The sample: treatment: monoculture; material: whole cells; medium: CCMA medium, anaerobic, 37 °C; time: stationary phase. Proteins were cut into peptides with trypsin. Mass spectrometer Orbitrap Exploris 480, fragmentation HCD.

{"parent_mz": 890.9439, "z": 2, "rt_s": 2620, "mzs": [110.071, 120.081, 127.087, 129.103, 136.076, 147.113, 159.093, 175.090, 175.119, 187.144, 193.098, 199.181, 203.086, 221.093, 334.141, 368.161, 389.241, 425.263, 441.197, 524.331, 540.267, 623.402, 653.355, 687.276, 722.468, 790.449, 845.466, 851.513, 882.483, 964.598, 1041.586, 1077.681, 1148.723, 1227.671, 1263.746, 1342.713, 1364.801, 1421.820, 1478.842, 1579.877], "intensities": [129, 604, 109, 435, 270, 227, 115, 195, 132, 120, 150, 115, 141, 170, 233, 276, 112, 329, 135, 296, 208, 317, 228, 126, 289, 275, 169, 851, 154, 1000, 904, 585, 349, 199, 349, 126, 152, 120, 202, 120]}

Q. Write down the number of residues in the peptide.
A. 15 amino acid residues.

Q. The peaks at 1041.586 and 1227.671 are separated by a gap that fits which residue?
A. The interval measures 186.085 and matches tryptophan (W), residue mass 186.079.

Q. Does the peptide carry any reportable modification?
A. No reportable modification.

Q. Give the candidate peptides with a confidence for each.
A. GYFADWPVEDVIIEK (0.99)

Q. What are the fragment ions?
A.
- Imm-F, 120.081
- y1-H2O, 129.103
- Imm-Y, 136.076
- y1, 147.113
- Imm-W, 159.093
- a2, 193.098
- b2, 221.093
- int(FAD), 334.141
- b3, 368.161
- y3, 389.241
- int(PVED), 441.197
- int(PVEDV), 540.267
- int(PVEDVI), 653.355
- y7, 845.466
- y9, 1041.586
- y10, 1227.671
Another precursor seems to contribute: AMTGGTDALIEVVVHLR, charge 2, m/z 891.49; its peaks: y1 175.119, b2 203.086, y3 425.263, y4 524.331, y5 623.402, y6 722.468, y7 851.513, y8 964.598, y9 1077.681, y10 1148.723, y11 1263.746, y12 1364.801, y13 1421.820, y14 1478.842, y15 1579.877